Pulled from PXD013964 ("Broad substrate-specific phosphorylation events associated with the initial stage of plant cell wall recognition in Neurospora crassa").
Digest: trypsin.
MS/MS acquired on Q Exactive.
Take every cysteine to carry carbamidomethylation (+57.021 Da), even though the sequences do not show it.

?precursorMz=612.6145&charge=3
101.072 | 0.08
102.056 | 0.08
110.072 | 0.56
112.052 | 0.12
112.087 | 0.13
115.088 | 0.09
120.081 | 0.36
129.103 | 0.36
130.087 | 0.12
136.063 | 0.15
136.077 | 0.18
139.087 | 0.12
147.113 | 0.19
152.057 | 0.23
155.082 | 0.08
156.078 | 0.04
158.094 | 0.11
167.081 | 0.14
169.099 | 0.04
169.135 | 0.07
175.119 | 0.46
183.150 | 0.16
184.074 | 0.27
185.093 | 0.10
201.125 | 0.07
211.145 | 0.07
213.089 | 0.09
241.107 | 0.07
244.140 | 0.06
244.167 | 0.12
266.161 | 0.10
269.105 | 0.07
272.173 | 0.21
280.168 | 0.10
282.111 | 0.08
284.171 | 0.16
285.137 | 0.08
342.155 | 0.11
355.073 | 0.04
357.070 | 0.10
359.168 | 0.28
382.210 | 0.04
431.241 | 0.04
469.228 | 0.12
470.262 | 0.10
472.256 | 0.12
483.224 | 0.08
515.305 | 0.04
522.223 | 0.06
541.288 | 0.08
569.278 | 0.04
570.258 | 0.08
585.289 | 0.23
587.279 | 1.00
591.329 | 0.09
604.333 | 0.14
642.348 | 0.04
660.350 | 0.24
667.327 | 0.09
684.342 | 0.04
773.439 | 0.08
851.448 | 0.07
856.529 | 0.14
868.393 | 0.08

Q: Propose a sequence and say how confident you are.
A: RSDLDPDS[Phospho]PITQFHK
Assignment confidence: very high

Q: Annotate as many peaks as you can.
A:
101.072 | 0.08 imm(Q)
102.056 | 0.08 ?
110.072 | 0.56 imm(H)
112.052 | 0.12 ?
112.087 | 0.13 imm(R-NH3)
115.088 | 0.09 ?
120.081 | 0.36 imm(F)
129.103 | 0.36 y1-H2O
130.087 | 0.12 y1-NH3
136.063 | 0.15 ?
136.077 | 0.18 ?
139.087 | 0.12 ?
147.113 | 0.19 y1
152.057 | 0.23 ?
155.082 | 0.08 ?
156.078 | 0.04 ?
158.094 | 0.11 ?
167.081 | 0.14 ?
169.099 | 0.04 ?
169.135 | 0.07 ?
175.119 | 0.46 ?
183.150 | 0.16 int PI-CO
184.074 | 0.27 ?
185.093 | 0.10 int DP-CO
201.125 | 0.07 ?
211.145 | 0.07 int PI
213.089 | 0.09 int DP
241.107 | 0.07 ?
244.140 | 0.06 b2
244.167 | 0.12 ?
266.161 | 0.10 y2-H2O
269.105 | 0.07 ?
272.173 | 0.21 ?
280.168 | 0.10 ?
282.111 | 0.08 ?
284.171 | 0.16 y2
285.137 | 0.08 b5-H2O++
342.155 | 0.11 ?
355.073 | 0.04 ?
357.070 | 0.10 ?
359.168 | 0.28 b3
382.210 | 0.04 ?
431.241 | 0.04 y3
469.228 | 0.12 ?
470.262 | 0.10 y8-H3PO4++
472.256 | 0.12 b4
483.224 | 0.08 b9-H3PO4++
515.305 | 0.04 ?
522.223 | 0.06 ?
541.288 | 0.08 y4-H2O
569.278 | 0.04 b5-H2O
570.258 | 0.08 b5-NH3
585.289 | 0.23 ?
587.279 | 1.00 b5
591.329 | 0.09 ?
604.333 | 0.14 ?
642.348 | 0.04 y5-H2O
660.350 | 0.24 y5
667.327 | 0.09 ?
684.342 | 0.04 b6
773.439 | 0.08 y6
851.448 | 0.07 ?
856.529 | 0.14 ?
868.393 | 0.08 b8-H3PO4

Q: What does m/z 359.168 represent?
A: For m/z 359.168, the assignment is b3: the first 3 residues (RSD), charge 1+.